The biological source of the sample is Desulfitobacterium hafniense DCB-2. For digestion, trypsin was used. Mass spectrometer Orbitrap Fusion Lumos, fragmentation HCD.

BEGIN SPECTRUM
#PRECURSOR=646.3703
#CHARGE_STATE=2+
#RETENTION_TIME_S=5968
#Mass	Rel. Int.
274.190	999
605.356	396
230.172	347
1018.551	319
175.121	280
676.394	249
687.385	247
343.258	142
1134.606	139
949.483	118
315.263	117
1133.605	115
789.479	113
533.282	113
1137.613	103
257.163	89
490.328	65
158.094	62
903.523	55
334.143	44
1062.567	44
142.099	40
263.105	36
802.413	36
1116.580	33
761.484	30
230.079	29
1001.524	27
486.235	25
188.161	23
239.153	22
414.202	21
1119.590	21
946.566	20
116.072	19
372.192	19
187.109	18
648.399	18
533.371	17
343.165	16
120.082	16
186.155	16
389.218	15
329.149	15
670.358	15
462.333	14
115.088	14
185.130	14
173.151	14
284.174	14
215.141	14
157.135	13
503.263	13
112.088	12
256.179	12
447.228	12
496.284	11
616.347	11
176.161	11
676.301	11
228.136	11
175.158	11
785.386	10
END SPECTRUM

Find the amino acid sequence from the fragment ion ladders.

The precursor ion (m/z 646.3703, charge 2+) has a neutral mass of 1290.726 Da.

y series (read from the C-terminus; start 19.018, water plus a proton):
y1 175.121: +156.103 = R
y2 274.190: +99.069 = V
y3 389.218: +115.028 = D
y4 503.263: +114.045 = N
y5 616.347: +113.084 = L/I
y6 687.385: +71.038 = A
y7 802.413: +115.028 = D
y8 949.483: +147.070 = F
What remains between the final y ion and the whole peptide (MH+)? 342.25 = L/I with the terminal +229.16

We read the b series from the N-terminus, starting from a proton (1.007):
b1 343.258: +342.251 = L/I with the terminal +229.16
b2 490.328: +147.070 = F
b3 605.356: +115.028 = D
b4 676.394: +71.038 = A
b5 789.479: +113.085 = L/I
b6 903.523: +114.044 = N
b7 1018.551: +115.028 = D
From: last b ion; to: whole peptide (MH+ - H2O); difference: 255.17 = a gap that fits R + V (order open)

Match = (tmt)-IFDALNDVR, mass (calc.) = 1290.713 Da. These steps cannot tell L from I.

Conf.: 99%
Fragment ions:
112.09 immonium R-17
120.08 immonium F
157.14 internal-AL-28
158.09 y1-17
175.12 y1
185.13 internal-AL
228.14 internal-LN
230.08 internal-ND
230.17 cleaved tag
256.18 y2-18
257.16 y2-17
263.11 internal-FD
274.19 y2
315.26 a1
329.15 internal-NDV
334.14 internal-FDA
343.17 internal-LND
343.26 b1
372.19 y3-17
389.22 y3
414.20 internal-DALN
447.23 internal-FDAL
462.33 a2
486.24 y4-17
490.33 b2
503.26 y4
605.36 b3
616.35 y5
648.40 a4
670.36 y6-17
676.39 b4
687.39 y6
761.48 a5
785.39 y7-17
789.48 b5
802.41 y7
903.52 b6
949.48 y8
1001.52 b7-17
1018.55 b7